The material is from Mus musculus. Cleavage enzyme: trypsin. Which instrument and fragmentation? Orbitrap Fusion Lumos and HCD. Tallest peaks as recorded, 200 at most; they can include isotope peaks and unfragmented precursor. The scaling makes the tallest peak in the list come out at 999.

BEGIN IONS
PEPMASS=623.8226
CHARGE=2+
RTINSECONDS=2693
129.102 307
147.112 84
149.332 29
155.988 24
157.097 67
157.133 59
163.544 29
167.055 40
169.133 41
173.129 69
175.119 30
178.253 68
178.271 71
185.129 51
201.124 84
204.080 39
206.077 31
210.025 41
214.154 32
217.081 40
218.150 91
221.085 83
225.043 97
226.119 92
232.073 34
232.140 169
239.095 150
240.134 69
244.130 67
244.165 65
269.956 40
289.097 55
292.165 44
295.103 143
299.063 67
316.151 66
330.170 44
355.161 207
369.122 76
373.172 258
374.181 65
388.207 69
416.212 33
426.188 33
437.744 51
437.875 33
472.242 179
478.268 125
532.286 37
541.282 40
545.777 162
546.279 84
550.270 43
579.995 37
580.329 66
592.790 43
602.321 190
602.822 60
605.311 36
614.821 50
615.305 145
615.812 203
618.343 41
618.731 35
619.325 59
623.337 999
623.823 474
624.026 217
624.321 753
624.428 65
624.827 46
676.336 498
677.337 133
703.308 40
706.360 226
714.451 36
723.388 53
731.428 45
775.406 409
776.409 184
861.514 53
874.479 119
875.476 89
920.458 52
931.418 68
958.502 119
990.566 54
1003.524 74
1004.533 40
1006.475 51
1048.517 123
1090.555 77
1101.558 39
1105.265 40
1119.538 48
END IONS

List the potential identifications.
[Carbamyl]-LSEVVGSGKDGR 85%

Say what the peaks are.
mz,ion
175.12,y1
232.14,y2
532.29,y5
619.33,y6
676.34,y7
775.41,y8
388.21,y8²⁺
874.48,y9
437.74,y9²⁺
1003.52,y10
1090.56,y11
545.78,y11²⁺
157.10,b1
244.13,b2
373.17,b3
472.24,b4
226.12,b2-H2O
355.16,b3-H2O
129.10,a1
614.82,precursor-H2O²⁺
615.31,precursor-NH3²⁺
623.82,precursor²⁺
217.08,internal SE
316.15,internal SEV
546.28,y11²⁺ M+1
615.81,precursor-NH3²⁺ M+1
677.34,y7 M+1
776.41,y8 M+1
875.48,y9 M+1
1004.53,y10 M+1

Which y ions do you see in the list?
y1, y2, y5, y6, y7, y8, y9, y10 and y11.

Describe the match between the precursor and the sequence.
The theoretical value, m/z 623.8229, yields a relative error of -0.5 ppm.